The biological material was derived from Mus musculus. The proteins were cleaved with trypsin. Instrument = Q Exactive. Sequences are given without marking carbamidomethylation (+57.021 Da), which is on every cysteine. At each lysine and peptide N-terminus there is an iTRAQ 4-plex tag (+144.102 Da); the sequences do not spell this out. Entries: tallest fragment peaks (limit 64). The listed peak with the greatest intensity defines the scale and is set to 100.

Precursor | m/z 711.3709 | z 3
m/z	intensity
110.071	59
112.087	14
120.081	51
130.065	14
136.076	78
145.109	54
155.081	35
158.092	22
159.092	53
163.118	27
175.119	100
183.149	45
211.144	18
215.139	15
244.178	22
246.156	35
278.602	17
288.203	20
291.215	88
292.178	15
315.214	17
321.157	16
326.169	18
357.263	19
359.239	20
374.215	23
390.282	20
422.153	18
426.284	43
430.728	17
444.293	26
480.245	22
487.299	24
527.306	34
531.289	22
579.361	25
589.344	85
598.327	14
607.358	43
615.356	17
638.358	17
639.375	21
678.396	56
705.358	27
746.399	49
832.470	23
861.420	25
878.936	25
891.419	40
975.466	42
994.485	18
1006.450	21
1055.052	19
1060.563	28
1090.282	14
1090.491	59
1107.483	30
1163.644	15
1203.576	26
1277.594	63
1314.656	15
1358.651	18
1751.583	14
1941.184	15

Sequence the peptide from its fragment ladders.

The precursor, m/z 711.3709 with charge state 3+, has neutral mass 2131.091 Da.

For the y series, read from the C-terminus and start from water plus a proton (19.018):
y1 175.119: +156.101 = R
y2 246.156: +71.037 = A
y3 359.239: +113.083 = L/I
y4 487.299: +128.060 = Q
y5 615.356: +128.057 = Q
y6 746.399: +131.043 = M
y7 861.420: +115.021 = D
y8 975.466: +114.046 = N
y9 1090.491: +115.025 = D
y10 1203.576: +113.085 = L/I
MH+ minus the last y ion: 928.52 = an unresolved gap

b series read N-terminus first; origin at a proton (1.007):
b1 244.178: +243.171 = V with the terminal +144.10
b2 357.263: +113.085 = L/I
b3 444.293: +87.030 = S
b4 607.358: +163.065 = Y
b5 678.396: +71.038 = A
b7 832.470: +154.074 = tentatively G + P, order unknown

Joining the ladders at b 832.470 and y 1203.576: 97.06 = P

Sequence with mass gaps: VLSYA[gap 154.074]PLDNDMQQLAR. Leu and Ile weigh the same, so both are written L.

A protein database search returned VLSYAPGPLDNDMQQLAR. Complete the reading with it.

154.074 = PG (calculated 154.074)
Its calculated mass is 2131.085 Da, and the precursor gives 2131.091.

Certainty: very high, 99%
Peak identities:
  112.087 imm. R-NH3
  136.076 imm. Y
  145.109 whole tag
  155.081 int(PG)
  158.092 y_1-NH3
  175.119 y_1
  183.149 int(PL-CO)
  211.144 int(PL)
  244.178 b_1
  246.156 y_2
  326.169 int(PLD)
  357.263 b_2
  359.239 y_3
  426.284 b_3-H2O
  444.293 b_3
  480.245 int(PGPLD)
  487.299 y_4
  579.361 a_4
  589.344 b_4-H2O
  598.327 y_5-NH3
  607.358 b_4
  615.356 y_5
  678.396 b_5
  705.358 parent-H2O+++
  746.399 y_6
  832.470 b_7
  861.420 y_7
  975.466 y_8
  1090.491 y_9
  1203.576 y_10